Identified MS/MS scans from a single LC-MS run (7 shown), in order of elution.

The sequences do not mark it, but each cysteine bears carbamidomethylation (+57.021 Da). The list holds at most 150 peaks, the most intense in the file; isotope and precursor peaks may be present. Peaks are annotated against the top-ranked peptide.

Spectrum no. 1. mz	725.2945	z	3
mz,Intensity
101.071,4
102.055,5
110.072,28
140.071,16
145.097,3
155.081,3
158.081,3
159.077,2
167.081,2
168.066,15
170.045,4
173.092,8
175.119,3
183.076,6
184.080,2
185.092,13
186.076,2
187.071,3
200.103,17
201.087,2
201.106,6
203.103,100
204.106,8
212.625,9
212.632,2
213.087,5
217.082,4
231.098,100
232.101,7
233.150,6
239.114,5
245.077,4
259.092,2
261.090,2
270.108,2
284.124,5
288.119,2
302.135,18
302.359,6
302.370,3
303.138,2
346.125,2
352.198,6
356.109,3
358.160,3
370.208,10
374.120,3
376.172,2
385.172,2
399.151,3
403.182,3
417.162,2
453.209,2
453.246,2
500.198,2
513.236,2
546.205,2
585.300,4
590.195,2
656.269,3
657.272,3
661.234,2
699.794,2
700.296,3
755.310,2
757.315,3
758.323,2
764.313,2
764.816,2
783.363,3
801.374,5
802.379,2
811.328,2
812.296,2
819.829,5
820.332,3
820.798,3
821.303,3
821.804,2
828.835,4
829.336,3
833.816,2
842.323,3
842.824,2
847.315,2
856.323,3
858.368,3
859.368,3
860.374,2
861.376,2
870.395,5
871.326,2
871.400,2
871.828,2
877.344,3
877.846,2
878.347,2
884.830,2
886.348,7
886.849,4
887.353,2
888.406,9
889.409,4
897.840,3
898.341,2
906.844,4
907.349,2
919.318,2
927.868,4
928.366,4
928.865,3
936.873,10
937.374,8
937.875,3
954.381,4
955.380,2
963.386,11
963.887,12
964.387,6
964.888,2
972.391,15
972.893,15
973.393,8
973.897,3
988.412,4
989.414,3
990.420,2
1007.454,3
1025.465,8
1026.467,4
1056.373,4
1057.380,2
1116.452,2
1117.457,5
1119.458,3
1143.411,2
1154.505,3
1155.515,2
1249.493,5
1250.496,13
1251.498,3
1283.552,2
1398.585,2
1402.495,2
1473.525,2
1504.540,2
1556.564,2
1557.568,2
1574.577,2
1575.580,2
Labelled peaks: y2 = 233.15, y3 = 370.21, y5 = 585.30, y7 = 801.37, y8 = 888.41, y9 = 1025.47, y9^2 = 513.24, y10 = 1154.51, y11 = 1283.55, y12 = 1398.59, y12^2 = 699.79, y13^2 = 764.31, y14^2 = 828.84, y15^2 = 886.35, y16^2 = 936.87, y17^2 = 972.39, b2 = 231.10, b3 = 302.14, b4 = 403.18, y3-18 = 352.20, y4-18 = 453.25, y7-18 = 783.36, y8-18 = 870.40, y9-18 = 1007.45, y13-18^2 = 755.31, y14-18^2 = 819.83, y15-18^2 = 877.34, y16-18^2 = 927.87, y17-18^2 = 963.39, b2-18 = 213.09, b3-18 = 284.12, b4-18 = 385.17, b5-18 = 500.20, a2 = 203.10, int(AT-28) = 145.10, int(AT-18) = 155.08, int(AT) = 173.09, int(EA-18) = 183.08, int(EA) = 201.09, int(TD) = 217.08, int(TH) = 239.11, int(DE) = 245.08, int(EE) = 259.09, int(ATD-18) = 270.11, int(ATD) = 288.12, int(TDE) = 346.13, int(DEE-18) = 356.11, int(DEE) = 374.12, int(EATD) = 417.16, imm E = 102.06, imm H = 110.07, int(EA-18) 13C = 184.08, a2 13C = 204.11, b2 13C = 232.10, b3 13C = 303.14, y12^2 13C = 700.30, y13^2 13C = 764.82, y7 13C = 802.38, y14-18^2 13C = 820.33, y14^2 13C = 829.34, y8-18 13C = 871.40, y15-18^2 13C = 877.85, y15-18^2 13C2 = 878.35, y15^2 13C = 886.85, y15^2 13C2 = 887.35, y8 13C = 889.41, y16-18^2 13C = 928.37, y16-18^2 13C2 = 928.87, y16^2 13C = 937.37, y16^2 13C2 = 937.88, y17-18^2 13C = 963.89, y17-18^2 13C2 = 964.39, y17-18^2 13C3 = 964.89, y17^2 13C = 972.89, y17^2 13C2 = 973.39, y17^2 13C3 = 973.90, y9 13C = 1026.47, y10 13C = 1155.52
ID: TEATDEEDEEHSSENTHTL
Conf.: almost certain, 99%
Calculated monoisotopic mass: 2172.8567 Da

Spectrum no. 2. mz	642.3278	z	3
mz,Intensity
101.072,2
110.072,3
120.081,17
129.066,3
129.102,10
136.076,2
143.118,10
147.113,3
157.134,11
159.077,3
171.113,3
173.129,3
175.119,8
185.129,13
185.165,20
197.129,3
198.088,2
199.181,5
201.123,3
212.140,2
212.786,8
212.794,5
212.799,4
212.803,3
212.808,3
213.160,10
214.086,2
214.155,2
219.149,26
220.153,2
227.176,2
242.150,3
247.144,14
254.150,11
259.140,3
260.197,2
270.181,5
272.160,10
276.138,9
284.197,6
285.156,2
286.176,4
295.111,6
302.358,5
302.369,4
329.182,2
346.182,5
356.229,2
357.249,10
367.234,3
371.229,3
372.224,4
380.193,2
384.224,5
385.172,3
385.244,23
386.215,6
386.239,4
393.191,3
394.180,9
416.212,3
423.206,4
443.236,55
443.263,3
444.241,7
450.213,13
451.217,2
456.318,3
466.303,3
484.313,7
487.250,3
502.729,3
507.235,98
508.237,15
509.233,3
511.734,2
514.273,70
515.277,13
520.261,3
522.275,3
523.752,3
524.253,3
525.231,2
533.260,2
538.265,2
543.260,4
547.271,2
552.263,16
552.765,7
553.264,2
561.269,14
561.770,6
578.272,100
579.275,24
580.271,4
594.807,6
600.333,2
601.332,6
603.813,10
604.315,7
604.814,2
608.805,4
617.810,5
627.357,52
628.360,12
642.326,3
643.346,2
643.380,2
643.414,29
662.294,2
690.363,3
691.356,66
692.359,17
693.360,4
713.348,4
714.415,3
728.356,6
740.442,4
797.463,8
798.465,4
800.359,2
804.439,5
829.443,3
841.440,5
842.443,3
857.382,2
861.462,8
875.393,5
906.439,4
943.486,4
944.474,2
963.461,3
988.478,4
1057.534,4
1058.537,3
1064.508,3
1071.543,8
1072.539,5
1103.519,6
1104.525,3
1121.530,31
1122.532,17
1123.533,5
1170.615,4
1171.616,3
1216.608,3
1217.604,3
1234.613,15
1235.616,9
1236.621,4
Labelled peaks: y1 = 175.12, y3 = 393.19, y4 = 450.21, y5 = 507.24, y6 = 578.27, y7 = 691.36, y7^2 = 346.18, y8 = 804.44, y9 = 861.46, b2 = 247.14, b3 = 394.18, b4 = 522.28, b6 = 690.36, b8 = 906.44, b9 = 963.46, b10 = 1064.51, b11 = 1121.53, b11^2 = 561.27, b12 = 1234.61, b12^2 = 617.81, y4-64 = 386.22, y5-64 = 443.24, y6-64 = 514.27, y7-64 = 627.36, y8-64 = 740.44, y9-64 = 797.46, b7-18^2 = 380.19, b8-64 = 842.44, b10-18^2 = 523.75, b11-64 = 1057.53, b11-18 = 1103.52, b11-18^2 = 552.26, b12-64 = 1170.62, b12-18 = 1216.61, b12-18^2 = 608.81, a2 = 219.15, p^3 = 642.33, int(AG-28) = 101.07, int(AG) = 129.07, int(GI-28) = 143.12, int(IA-28) = 157.13, int(AS) = 159.08, int(GI) = 171.11, int(IA) = 185.13, int(II-28) = 199.18, int(II) = 227.18, int(IAG) = 242.15, int(TGI-18) = 254.15, int(TGI) = 272.16, int(M[Oxidation]K) = 276.14, int(GII) = 284.20, int(FM[Oxidation]) = 295.11, int(GTGI) = 329.18, int(KPAS) = 384.22, int(PASE) = 385.17, int(TGII) = 385.24, int(FM[Oxidation]K) = 423.21, int(FM[Oxidation]KP) = 520.26, imm F = 120.08, a2 13C = 220.15, y5-64 13C = 444.24, y4 13C = 451.22, y5 13C = 508.24, y6-64 13C = 515.28, b10-18^2 13C = 524.25, b11-18^2 13C = 552.77, b11-18^2 13C2 = 553.26, b11^2 13C = 561.77, y6 13C = 579.28, y7-64 13C = 628.36, y7 13C = 692.36, y7 13C2 = 693.36, y9-64 13C = 798.47, b11-64 13C = 1058.54, b11-18 13C = 1104.53, b11 13C = 1122.53, b11 13C2 = 1123.53, b12-64 13C = 1171.62, b12-18 13C = 1217.60, b12 13C = 1235.62, b12 13C2 = 1236.62
ID: VFM[Oxidation]KPASEGTGIIAGGAM[Oxidation]R
Conf.: almost certain, 99%
Calculated monoisotopic mass: 1923.9547 Da
Species: Legionella pneumophila

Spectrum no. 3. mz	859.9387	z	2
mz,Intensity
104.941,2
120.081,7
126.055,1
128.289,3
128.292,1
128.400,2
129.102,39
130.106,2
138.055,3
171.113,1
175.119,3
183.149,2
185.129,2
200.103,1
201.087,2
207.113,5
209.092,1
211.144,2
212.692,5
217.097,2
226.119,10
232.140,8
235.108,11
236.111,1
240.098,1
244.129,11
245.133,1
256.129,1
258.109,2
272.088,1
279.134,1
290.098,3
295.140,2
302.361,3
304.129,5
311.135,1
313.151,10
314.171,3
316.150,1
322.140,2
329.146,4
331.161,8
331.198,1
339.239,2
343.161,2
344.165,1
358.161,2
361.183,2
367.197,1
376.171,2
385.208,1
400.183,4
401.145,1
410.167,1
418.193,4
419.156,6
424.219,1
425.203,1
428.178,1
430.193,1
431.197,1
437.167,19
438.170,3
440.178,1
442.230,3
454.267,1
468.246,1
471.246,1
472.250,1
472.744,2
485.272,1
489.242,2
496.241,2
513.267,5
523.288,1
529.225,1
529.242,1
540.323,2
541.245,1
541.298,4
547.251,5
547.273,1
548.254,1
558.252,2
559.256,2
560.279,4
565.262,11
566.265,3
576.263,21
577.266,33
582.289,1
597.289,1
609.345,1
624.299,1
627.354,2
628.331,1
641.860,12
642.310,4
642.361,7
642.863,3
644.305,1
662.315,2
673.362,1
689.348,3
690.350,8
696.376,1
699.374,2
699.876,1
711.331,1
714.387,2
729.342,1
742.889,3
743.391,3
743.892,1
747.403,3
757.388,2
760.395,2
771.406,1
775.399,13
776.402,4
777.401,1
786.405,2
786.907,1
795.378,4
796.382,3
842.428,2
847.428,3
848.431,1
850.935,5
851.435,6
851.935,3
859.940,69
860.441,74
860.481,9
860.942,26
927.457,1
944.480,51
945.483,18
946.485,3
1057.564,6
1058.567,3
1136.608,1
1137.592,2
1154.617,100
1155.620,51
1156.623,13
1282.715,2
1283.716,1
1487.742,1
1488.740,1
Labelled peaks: y1 = 175.12, y2 = 232.14, y3 = 361.18, y4 = 489.24, y5 = 560.28, y6 = 673.36, y7 = 760.40, y8 = 847.43, y8^2 = 424.22, y9 = 944.48, y9^2 = 472.74, y10 = 1057.56, y11 = 1154.62, y12 = 1282.72, y12^2 = 641.86, y13^2 = 699.37, y14^2 = 742.89, y15^2 = 786.41, b2 = 235.11, b3 = 322.14, b4 = 437.17, b5 = 565.26, b6 = 662.32, b7 = 775.40, b14 = 1487.74, y9-17 = 927.46, y11-18 = 1136.61, y11-17 = 1137.59, b2-18 = 217.10, b3-18 = 304.13, b4-18 = 419.16, b5-18 = 547.25, b6-18 = 644.31, b7-18 = 757.39, a2 = 207.11, a7 = 747.40, p-18^2 = 850.94, p^2 = 859.94, int(PL-28) = 183.15, int(IA) = 185.13, int(AQ) = 200.10, int(PL) = 211.14, int(QE-18) = 240.10, int(DK) = 244.13, int(QE) = 258.11, int(SSD-18) = 272.09, int(SSD) = 290.10, int(AQE-18) = 311.14, int(SDK-18) = 313.15, int(AQE) = 329.15, int(SDK) = 331.16, int(KPL) = 339.24, int(LPSS) = 385.21, int(SSDK) = 418.19, int(IAQE) = 442.23, int(DKPL) = 454.27, imm F = 120.08, b2 13C = 236.11, int(DK) 13C = 245.13, b4 13C = 438.17, b5-18 13C = 548.25, b5 13C = 566.27, y12^2 13C = 642.36, y12^2 13C2 = 642.86, y13^2 13C = 699.88, y14^2 13C = 743.39, y14^2 13C2 = 743.89, b7 13C = 776.40, b7 13C2 = 777.40, y15^2 13C = 786.91, y8 13C = 848.43, p-18^2 13C = 851.44, p-18^2 13C2 = 851.94, p^2 13C = 860.44, p^2 13C2 = 860.94, y9 13C = 945.48, y9 13C2 = 946.49, y10 13C = 1058.57, y11 13C = 1155.62, y11 13C2 = 1156.62, y12 13C = 1283.72, b14 13C = 1488.74
ID: FSSDKPLPSSIAQEGR
Conf.: almost certain, 99%
Calculated monoisotopic mass: 1717.8635 Da
Species: Legionella pneumophila

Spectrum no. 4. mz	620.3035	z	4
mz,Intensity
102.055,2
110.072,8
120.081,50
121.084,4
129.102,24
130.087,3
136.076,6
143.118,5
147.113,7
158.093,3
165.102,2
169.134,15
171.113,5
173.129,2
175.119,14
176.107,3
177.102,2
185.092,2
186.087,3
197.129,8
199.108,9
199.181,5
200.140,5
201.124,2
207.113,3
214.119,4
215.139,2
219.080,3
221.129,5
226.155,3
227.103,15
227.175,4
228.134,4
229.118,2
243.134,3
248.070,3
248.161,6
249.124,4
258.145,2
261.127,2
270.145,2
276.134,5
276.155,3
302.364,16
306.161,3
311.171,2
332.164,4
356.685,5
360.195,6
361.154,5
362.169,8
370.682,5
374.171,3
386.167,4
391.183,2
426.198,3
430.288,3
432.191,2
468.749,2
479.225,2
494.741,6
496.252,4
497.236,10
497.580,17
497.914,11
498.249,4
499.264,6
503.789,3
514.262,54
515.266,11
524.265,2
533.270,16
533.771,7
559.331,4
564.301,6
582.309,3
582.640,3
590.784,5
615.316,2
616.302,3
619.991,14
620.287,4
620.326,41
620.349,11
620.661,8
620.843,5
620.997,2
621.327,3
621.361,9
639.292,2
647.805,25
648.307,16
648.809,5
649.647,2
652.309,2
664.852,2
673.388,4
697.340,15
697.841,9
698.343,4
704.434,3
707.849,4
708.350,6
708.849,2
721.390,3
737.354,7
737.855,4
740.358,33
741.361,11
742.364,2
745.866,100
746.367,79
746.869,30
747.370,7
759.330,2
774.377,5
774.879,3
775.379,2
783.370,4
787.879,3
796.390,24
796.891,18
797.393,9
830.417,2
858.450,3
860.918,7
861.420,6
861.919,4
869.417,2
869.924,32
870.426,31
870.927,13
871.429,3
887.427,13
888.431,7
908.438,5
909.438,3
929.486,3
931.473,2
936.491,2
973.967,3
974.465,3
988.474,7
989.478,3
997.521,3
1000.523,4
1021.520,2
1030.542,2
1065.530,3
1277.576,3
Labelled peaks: y1 = 175.12, y3 = 430.29, y4 = 559.33, y7 = 936.49, y7^2 = 468.75, y8 = 1065.53, y8^2 = 533.27, y9^2 = 590.78, y10^2 = 647.81, y11^2 = 697.34, y12^2 = 745.87, y12^3 = 497.58, y13^2 = 796.39, y14^2 = 869.92, b2 = 226.16, b5 = 514.26, b6^2 = 306.16, b7 = 740.36, b7^2 = 370.68, b8 = 887.43, b9 = 988.47, b9^2 = 494.74, y1-17 = 158.09, y8-18^2 = 524.27, y10-17 = 1277.58, y10-17^2 = 639.29, y12-17^2 = 737.35, y13-17^2 = 787.88, y14-18^2 = 860.92, y16-18^2 = 973.97, b5-18 = 496.25, b5-17 = 497.24, b5-17^2 = 249.12, b7-17^2 = 362.17, b8-18 = 869.42, int(PV-28) = 169.13, int(TP-28) = 171.11, int(PS) = 185.09, int(PV) = 197.13, int(TP) = 199.11, int(EV-28) = 201.12, int(VN) = 214.12, int(PE) = 227.10, int(EV) = 229.12, int(PVN) = 311.17, int(PEF) = 374.17, int(PSSN) = 386.17, int(PVND) = 426.20, imm E = 102.06, imm F = 120.08, imm F 13C = 121.08, y12^3 13C = 497.91, y12^3 13C2 = 498.25, b5 13C = 515.27, y8^2 13C = 533.77, y10^2 13C = 648.31, y10^2 13C2 = 648.81, y11^2 13C = 697.84, y11^2 13C2 = 698.34, y12-17^2 13C = 737.86, b7 13C = 741.36, b7 13C2 = 742.36, y12^2 13C = 746.37, y12^2 13C2 = 746.87, y12^2 13C3 = 747.37, y13^2 13C = 796.89, y13^2 13C2 = 797.39, y14-18^2 13C = 861.42, y14-18^2 13C2 = 861.92, y14^2 13C = 870.43, y14^2 13C2 = 870.93, y14^2 13C3 = 871.43, b8 13C = 888.43, y16-18^2 13C = 974.47, b9 13C = 989.48
ID: KPSSNPEFTPVNDETFEEVRR
Conf.: almost certain, 99%
Calculated monoisotopic mass: 2477.1823 Da

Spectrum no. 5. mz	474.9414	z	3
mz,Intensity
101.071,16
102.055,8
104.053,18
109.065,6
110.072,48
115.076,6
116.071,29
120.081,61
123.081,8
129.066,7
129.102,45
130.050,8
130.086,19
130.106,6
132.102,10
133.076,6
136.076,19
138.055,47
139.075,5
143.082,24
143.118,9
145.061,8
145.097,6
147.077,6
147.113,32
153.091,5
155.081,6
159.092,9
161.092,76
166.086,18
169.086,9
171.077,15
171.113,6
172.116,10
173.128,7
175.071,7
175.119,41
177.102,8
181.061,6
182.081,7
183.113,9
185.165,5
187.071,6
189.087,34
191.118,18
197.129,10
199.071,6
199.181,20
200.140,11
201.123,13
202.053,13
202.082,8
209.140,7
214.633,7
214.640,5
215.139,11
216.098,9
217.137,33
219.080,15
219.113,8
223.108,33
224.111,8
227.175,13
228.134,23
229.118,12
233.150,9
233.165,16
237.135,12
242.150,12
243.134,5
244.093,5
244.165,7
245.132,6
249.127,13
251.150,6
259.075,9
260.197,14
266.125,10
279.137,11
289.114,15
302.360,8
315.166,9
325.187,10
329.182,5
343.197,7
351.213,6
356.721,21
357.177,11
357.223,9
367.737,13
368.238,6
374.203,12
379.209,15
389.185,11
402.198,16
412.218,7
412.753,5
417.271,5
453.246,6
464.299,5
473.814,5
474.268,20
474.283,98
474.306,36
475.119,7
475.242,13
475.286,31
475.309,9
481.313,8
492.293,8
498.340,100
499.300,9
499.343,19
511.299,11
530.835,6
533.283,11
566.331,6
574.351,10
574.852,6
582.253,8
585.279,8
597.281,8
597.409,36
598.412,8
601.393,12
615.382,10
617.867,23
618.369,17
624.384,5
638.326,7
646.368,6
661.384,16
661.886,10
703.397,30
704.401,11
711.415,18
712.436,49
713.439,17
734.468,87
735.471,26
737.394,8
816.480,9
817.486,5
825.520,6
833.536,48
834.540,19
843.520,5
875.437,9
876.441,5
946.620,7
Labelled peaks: y1 = 175.12, y4 = 498.34, y5 = 597.41, y6 = 734.47, y6^2 = 367.74, y7 = 833.54, y7^2 = 417.27, y8 = 946.62, y9^2 = 530.84, y10^2 = 574.35, y11^2 = 617.87, y12^2 = 661.38, b2 = 189.09, y4-17 = 481.31, b2-18 = 171.08, a2 = 161.09, int(SSN) = 289.11, int(SNI) = 315.17, int(SSNI) = 402.20, imm H = 110.07, y6^2 13C = 368.24, y4 13C = 499.34, y10^2 13C = 574.85, y5 13C = 598.41, y11^2 13C = 618.37, y12^2 13C = 661.89, y6 13C = 735.47, y7 13C = 834.54
ID: TSSSNIVHVPLIR
Conf.: almost certain, 99%
Calculated monoisotopic mass: 1421.7991 Da
Species: Legionella pneumophila

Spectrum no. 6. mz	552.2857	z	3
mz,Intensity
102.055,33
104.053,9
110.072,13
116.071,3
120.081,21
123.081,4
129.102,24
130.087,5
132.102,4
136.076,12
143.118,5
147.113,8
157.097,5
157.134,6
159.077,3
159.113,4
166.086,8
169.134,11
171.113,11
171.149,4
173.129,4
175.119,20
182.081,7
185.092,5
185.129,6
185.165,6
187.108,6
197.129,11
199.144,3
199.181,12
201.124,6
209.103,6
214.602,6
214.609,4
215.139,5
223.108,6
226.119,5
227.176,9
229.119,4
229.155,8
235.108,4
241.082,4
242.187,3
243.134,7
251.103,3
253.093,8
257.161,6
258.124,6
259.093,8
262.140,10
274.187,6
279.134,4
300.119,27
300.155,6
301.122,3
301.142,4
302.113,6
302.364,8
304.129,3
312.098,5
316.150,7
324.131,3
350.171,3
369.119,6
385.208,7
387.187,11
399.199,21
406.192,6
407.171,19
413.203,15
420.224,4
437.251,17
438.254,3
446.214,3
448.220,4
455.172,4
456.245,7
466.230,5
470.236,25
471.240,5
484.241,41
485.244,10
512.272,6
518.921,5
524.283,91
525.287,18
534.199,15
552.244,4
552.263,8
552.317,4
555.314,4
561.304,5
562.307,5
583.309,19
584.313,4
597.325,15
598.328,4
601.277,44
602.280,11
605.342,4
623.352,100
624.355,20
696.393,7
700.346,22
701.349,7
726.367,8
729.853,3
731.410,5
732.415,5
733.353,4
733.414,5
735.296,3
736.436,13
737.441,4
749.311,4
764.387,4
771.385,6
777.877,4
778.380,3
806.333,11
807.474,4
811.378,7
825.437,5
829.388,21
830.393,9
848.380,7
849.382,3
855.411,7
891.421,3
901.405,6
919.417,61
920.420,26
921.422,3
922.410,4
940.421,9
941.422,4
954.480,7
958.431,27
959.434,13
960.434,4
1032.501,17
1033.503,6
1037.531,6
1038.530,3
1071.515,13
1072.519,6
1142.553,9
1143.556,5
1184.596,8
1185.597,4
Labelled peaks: y1 = 175.12, y2 = 274.19, y3 = 437.25, y4 = 524.28, y5 = 623.35, y6 = 736.44, y7 = 807.47, y9 = 1037.53, y10 = 1184.60, y14^2 = 771.39, b2 = 171.11, b7 = 733.35, b8 = 848.38, b9 = 919.42, b10 = 1032.50, y2-17 = 257.16, y3-17 = 420.22, y5-18 = 605.34, b9-18 = 901.41, a2 = 143.12, a9 = 891.42, int(DAI) = 300.16, int(VSY) = 350.17, int(GDKF) = 448.22, imm F = 120.08, imm Y = 136.08, y3 13C = 438.25, y4 13C = 525.29, y5 13C = 624.36, y6 13C = 737.44, b8 13C = 849.38, b9 13C = 920.42, b9 13C2 = 921.42, b10 13C = 1033.50, y9 13C = 1038.53, y10 13C = 1185.60
ID: IGGDKFDDAIVSYVR
Conf.: almost certain, 99%
Calculated monoisotopic mass: 1653.8362 Da
Species: Legionella pneumophila

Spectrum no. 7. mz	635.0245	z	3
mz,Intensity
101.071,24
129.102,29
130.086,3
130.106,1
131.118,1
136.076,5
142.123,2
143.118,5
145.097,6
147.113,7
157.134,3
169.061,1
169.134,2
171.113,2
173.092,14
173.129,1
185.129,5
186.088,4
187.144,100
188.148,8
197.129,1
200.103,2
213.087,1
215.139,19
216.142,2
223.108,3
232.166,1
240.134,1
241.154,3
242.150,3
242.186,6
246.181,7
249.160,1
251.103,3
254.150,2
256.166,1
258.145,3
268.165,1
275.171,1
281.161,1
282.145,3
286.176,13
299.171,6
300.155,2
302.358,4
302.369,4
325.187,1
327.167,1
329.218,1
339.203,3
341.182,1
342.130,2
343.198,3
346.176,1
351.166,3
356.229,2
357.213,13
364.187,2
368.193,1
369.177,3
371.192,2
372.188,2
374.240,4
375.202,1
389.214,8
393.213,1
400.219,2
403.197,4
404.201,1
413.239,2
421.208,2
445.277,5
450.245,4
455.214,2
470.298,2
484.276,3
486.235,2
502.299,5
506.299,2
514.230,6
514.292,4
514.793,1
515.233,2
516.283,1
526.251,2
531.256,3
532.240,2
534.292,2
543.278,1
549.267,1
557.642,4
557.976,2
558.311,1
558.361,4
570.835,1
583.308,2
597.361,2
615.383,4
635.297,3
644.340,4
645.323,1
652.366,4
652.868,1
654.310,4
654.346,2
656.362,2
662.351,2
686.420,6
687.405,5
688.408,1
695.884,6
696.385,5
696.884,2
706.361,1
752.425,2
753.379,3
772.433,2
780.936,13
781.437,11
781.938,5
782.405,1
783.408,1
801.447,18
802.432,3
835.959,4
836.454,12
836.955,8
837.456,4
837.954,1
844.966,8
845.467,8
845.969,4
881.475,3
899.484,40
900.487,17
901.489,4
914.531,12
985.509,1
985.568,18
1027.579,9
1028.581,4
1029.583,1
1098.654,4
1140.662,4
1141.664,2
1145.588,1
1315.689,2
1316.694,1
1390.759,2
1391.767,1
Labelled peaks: y1 = 147.11, y2 = 246.18, y3 = 374.24, y4 = 445.28, y5 = 558.36, y6 = 687.41, y7 = 802.43, y8 = 899.48, y8^2 = 450.25, y9 = 1027.58, y9^2 = 514.29, y10 = 1140.66, y10^2 = 570.84, y11^2 = 652.37, y12 = 1390.76, y12^2 = 695.88, y13^2 = 752.43, y14^2 = 780.94, y15^2 = 844.97, b2 = 215.14, b3 = 343.20, b4 = 400.22, y1-18 = 129.10, y1-17 = 130.09, y3-18 = 356.23, y3-17 = 357.21, y8-18 = 881.48, y15-18^2 = 835.96, y15-17^2 = 836.45, b2-18 = 197.13, b3-18 = 325.19, b6-17 = 583.31, a2 = 187.14, int(GL-28) = 143.12, int(LA-28) = 157.13, int(GL) = 171.11, int(LA) = 185.13, int(QG) = 186.09, int(AQ) = 200.10, int(PD) = 213.09, int(SY-28) = 223.11, int(GLS-18) = 240.13, int(LQ) = 242.15, int(LK) = 242.19, int(SY) = 251.10, int(GLS) = 258.15, int(LQG) = 299.17, int(KPD) = 341.18, int(PDE) = 342.13, int(LSY-18) = 346.18, int(LSY) = 364.19, int(GLSY) = 421.21, int(PDEL) = 455.21, int(PDELA) = 526.25, int(PDELAQ) = 654.31, imm Q = 101.07, imm Y = 136.08, y1-18 13C = 130.11, a2 13C = 188.15, b2 13C = 216.14, y9^2 13C = 514.79, y11^2 13C = 652.87, y6 13C = 688.41, y12^2 13C = 696.39, y12^2 13C2 = 696.88, y14^2 13C = 781.44, y14^2 13C2 = 781.94, y15-17^2 13C = 836.96, y15-17^2 13C2 = 837.46, y15-17^2 13C3 = 837.95, y15^2 13C = 845.47, y15^2 13C2 = 845.97, y8 13C = 900.49, y8 13C2 = 901.49, y9 13C = 1028.58, y9 13C2 = 1029.58, y10 13C = 1141.66, y12 13C = 1391.77
ID: TLQGLSYLKPDELAQVK
Conf.: almost certain, 99%
Calculated monoisotopic mass: 1902.0462 Da
Likely also present: TAIAIDAIINQK (2+, m/z 635.87): b2 = 173.09, y2 = 275.17, b3 = 286.18, y3 = 389.21, b5 = 470.30, y4 = 502.30, y5 = 615.38, b7 = 656.36, y6 = 686.42, y7 = 801.45, y8 = 914.53, y9 = 985.57, y10 = 1098.65

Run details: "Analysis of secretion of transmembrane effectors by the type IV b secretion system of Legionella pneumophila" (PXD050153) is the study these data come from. The sample was taken from Legionella pneumophila. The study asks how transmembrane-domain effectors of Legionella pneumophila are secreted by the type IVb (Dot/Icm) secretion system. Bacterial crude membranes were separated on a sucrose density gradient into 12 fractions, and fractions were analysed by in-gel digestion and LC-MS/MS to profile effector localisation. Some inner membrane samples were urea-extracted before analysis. Digestion: trypsin. The mass spectrometer used was Q Exactive, with HCD as the fragmentation method.